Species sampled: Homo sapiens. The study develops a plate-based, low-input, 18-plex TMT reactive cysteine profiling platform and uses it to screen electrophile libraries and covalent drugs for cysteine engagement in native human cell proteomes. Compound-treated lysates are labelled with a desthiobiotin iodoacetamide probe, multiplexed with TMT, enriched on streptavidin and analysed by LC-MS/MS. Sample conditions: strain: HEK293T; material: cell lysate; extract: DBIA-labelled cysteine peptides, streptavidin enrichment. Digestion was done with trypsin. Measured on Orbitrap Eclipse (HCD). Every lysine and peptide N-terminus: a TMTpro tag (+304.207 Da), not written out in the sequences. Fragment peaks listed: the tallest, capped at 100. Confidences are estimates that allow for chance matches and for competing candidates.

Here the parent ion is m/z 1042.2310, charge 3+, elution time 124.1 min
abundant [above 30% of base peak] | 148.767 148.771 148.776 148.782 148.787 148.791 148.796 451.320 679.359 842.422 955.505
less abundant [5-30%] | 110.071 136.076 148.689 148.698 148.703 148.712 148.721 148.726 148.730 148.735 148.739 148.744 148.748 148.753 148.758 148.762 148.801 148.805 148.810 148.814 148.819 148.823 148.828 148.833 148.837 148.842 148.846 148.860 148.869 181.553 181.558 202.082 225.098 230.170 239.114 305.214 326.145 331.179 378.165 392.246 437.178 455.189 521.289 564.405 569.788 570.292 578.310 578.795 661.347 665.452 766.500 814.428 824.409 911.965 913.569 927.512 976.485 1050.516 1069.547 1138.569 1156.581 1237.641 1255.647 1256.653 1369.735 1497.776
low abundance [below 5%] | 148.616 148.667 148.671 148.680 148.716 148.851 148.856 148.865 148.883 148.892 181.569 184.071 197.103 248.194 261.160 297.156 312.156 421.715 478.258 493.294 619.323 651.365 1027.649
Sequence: SEGTYLNSVIESHTEFIFTTIK (almost certain, 99%)
Protein: Isoleucine--tRNA ligase, cytoplasmic (IARS1, P41252); Position in protein: 1017-1038; Protein's organism: Homo sapiens; Neutral mass: 3123.671 Da
Marked peaks: 842.422 = b5; 451.320 = y1; 679.359 = b4; 955.505 = b6; 110.071 = immonium H; 913.569 = y5; 665.452 = y3; 1156.581 = b8; 564.405 = y2; 766.500 = y4; 1138.569 = b8-H2O; 1069.547 = b7; 136.076 = immonium Y; 1256.653 = b9 isotope; 661.347 = b4-H2O; 578.310 = b3; 1497.776 = b11; 521.289 = b2; 392.246 = b1; 814.428 = a5; 1255.647 = b9; 326.145 = internal SHT; 378.165 = internal TEF; 927.512 = a6; 824.409 = b5-H2O; 911.965 = b14(2+); 1237.641 = b9-H2O; 455.189 = internal ESHT; 305.214 = intact tag; 976.485 = b15(2+); 651.365 = a4; 493.294 = a2